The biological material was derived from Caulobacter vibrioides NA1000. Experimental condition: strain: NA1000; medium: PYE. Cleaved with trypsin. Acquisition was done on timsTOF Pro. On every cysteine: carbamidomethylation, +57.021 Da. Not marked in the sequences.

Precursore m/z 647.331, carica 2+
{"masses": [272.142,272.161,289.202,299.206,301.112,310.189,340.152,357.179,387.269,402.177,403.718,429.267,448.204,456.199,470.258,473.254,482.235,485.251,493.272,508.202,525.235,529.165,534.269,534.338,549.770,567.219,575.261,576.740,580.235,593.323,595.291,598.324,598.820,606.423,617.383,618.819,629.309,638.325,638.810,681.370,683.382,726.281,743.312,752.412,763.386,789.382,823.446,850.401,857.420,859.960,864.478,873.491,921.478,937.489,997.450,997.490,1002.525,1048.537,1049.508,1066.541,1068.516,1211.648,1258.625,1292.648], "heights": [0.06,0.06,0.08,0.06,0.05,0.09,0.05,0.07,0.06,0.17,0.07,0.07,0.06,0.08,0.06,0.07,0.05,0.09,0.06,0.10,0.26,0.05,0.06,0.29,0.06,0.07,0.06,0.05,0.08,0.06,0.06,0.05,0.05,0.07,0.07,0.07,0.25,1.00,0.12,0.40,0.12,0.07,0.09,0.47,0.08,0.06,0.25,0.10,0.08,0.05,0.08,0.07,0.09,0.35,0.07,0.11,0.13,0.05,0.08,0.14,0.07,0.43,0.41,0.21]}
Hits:
1. QVENAAM(+15.99)FVLR (99%)
Mods: oxidation on M7
Intensity explained: 47%
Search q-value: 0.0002
Protein match: Ribosome hibernation promoting factor (hpf, A0A0H3CE34)
Protein's organism: Caulobacter vibrioides
Measured neutral mass: 1292.647 Da
Stretches of unproven order: Q1-V2, V9-R11
Assigned peaks: b3-NH3 (340.152); b3 (357.179); y3 (387.269); y7-NH3^2 (403.718); b5-NH3 (525.235); y4 (534.338); b6-H2O (595.291); p-H2O^2 (638.325); p-NH3^2 (638.810); y5 (681.370); b7-NH3 (743.312); y6 (752.412); y7 (823.446); y8-CH4SO (873.491); y8 (937.489); y9-H2O (1048.537); y9-NH3 (1049.508); y9 (1066.541)